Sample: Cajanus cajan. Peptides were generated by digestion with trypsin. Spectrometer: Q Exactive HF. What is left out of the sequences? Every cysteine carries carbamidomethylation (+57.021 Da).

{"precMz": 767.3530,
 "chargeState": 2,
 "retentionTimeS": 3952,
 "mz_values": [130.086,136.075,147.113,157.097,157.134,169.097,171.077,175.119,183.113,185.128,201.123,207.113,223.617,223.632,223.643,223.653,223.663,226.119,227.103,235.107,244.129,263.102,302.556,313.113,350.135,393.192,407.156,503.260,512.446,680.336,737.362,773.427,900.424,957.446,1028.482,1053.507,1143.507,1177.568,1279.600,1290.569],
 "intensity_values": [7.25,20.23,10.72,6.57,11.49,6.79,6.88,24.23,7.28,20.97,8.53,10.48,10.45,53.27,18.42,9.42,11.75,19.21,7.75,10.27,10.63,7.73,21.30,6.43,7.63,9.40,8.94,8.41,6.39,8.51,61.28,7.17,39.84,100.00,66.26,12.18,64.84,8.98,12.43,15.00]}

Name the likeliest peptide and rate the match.
VGSFDAGYGSSIMSR
Match probability: 99%
Alternatives: -

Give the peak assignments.
136.075: immonium Y | 157.097: b2 | 175.119: y1 | 183.113: internal SI-H2O | 201.123: internal SI | 207.113: internal SF-CO | 226.119: b3-H2O | 235.107: internal SF | 244.129: b3 | 263.102: internal FD | 350.135: internal SFD | 393.192: y3 | 407.156: internal GSFD | 680.336: y6 | 737.362: y7 | 900.424: y8 | 957.446: y9 | 1028.482: y10 | 1143.507: y11 | 1290.569: y12